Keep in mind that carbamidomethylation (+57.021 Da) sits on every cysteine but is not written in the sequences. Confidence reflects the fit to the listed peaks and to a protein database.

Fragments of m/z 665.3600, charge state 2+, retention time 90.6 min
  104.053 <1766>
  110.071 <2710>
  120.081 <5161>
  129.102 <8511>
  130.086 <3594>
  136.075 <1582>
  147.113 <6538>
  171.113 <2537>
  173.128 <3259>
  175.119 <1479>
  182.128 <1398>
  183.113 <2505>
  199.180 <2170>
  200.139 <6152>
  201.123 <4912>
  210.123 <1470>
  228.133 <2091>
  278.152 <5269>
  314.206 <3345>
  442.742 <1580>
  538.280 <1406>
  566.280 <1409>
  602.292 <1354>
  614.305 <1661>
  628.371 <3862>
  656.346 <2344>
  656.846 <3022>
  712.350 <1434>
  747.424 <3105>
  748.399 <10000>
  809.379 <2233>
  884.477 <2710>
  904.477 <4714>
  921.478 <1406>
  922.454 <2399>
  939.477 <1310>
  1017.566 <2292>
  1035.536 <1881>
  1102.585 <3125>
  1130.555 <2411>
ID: QVFAHGWLLMK
Chance of being right: 0.99
Monoisotopic mass: 1328.7063 Da
Error: -0.7 ppm
Share of listed intensity explained: 56%
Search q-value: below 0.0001
Protein: Methionine--tRNA ligase (metG, A0ABM5M3D2)
Protein's organism: Bacillus atrophaeus
Matched peaks:
* 104.053 = imm M
* 110.071 = imm H
* 120.081 = imm F
* 129.102 = y(1)-H2O
* 130.086 = y(1)-NH3
* 147.113 = y(1)
* 200.139 = a(2)
* 210.123 = b(2)-H2O
* 228.133 = b(2)
* 278.152 = y(2)
* 442.742 = y(7)²⁺
* 656.346 = precursor-H2O²⁺
* 656.846 = precursor-NH3²⁺
* 747.424 = y(6)
* 809.379 = b(7)-NH3
* 884.477 = y(7)
* 921.478 = b(8)-H2O
* 922.454 = b(8)-NH3
* 939.477 = b(8)
* 1035.536 = b(9)-NH3
* 1102.585 = y(9)

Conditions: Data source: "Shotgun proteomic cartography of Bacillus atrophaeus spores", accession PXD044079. Taxonomy: Bacillus atrophaeus ATCC 9372. The sample: strain: ATCC 9372; material: spores; extract: SDS-PAGE single band, trypsin digest. Cleavage enzyme: trypsin. Acquired on Q Exactive HF.